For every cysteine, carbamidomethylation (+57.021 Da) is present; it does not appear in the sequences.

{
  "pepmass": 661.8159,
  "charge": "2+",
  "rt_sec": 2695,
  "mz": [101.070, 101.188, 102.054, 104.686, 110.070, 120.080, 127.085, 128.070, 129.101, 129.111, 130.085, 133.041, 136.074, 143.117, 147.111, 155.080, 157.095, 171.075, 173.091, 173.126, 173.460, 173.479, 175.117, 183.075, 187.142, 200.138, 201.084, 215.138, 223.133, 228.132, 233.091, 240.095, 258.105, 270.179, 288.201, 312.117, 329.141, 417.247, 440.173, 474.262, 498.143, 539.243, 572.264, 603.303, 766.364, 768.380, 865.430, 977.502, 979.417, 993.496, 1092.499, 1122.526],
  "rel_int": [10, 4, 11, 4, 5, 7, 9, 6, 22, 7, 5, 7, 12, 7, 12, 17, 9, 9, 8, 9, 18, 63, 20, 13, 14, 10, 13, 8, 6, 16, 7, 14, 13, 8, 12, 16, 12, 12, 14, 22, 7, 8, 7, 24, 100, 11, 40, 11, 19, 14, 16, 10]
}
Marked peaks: 101.070 (imm. Q); 102.054 (a1+); 129.111 (imm. R); 136.074 (imm. Y); 173.091 (a2+); 175.117 (y1+); 183.075 (b2-H2O+); 200.138 (int QV-CO); 201.084 (b2+); 228.132 (int QV); 240.095 (int EQ-H2O); 258.105 (int EQ); 288.201 (y2+); 312.117 (b3-H2O+); 329.141 (int AEQ); 417.247 (y3+); 440.173 (b4-H2O+); 474.262 (y4+); 539.243 (b5-H2O+); 603.303 (y5+); 766.364 (y6+); 865.430 (y7+); 993.496 (y8+); 1122.526 (y9+)
Ranking:
1. EAEQVYEGEIR	99%
Mods: none | Calculated mass: 1321.6150 Da | Error: +1.7 ppm | Intensity explained: 57% | Taxon: Labeo rohita | Neutral mass: 1321.617 Da | Residues the ladder does not order: E1-A2

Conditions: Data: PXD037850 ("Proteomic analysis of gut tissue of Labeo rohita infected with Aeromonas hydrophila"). The sample derives from Labeo rohita. The protease here was trypsin. Fragmentation: HCD; instrument: Orbitrap Fusion.